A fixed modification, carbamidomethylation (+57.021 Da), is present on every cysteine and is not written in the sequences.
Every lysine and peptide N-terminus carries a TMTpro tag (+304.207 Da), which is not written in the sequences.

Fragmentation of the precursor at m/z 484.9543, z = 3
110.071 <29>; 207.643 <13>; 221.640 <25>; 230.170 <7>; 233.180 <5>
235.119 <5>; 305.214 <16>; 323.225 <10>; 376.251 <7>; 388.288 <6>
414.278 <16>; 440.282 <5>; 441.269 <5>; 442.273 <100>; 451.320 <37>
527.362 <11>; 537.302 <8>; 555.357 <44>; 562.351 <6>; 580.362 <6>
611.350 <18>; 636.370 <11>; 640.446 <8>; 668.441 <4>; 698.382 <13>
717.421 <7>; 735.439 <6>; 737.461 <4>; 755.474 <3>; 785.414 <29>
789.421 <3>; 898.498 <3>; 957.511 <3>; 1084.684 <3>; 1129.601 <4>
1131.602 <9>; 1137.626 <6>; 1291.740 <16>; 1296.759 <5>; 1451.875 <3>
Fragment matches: [(451.320, "y1"), (611.350, "y2"), (698.382, "y3"), (785.414, "y4"), (898.498, "y5"), (442.273, "b1"), (221.640, "b1 2+"), (555.357, "b2"), (668.441, "b3"), (755.474, "b4"), (737.461, "b4-H2O"), (414.278, "a1"), (527.362, "a2"), (640.446, "a3"), (110.071, "immonium H"), (305.214, "tag ion")]
Match: HLISSCK 0.99
Modified residues: only the fixed ones
Formula: C51[13C]14H111N13[15N]4O17S
Share of listed intensity explained: 69%
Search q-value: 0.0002
Protein match: Sorbin and SH3 domain containing 2 (Sorbs2, A0ABK0LBD9)
Position in protein: 846-852
Measured neutral mass: 1451.841 Da
Stretches of unproven order: none

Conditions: Organism: Rattus norvegicus. Conditions of this sample: material: hippocampus; time: aged (70 weeks old at start); tmt mix: ethanol gavage and water gavage rats; fraction: 14. Enzyme used for proteolysis: trypsin. Spectra were acquired on Q Exactive HF.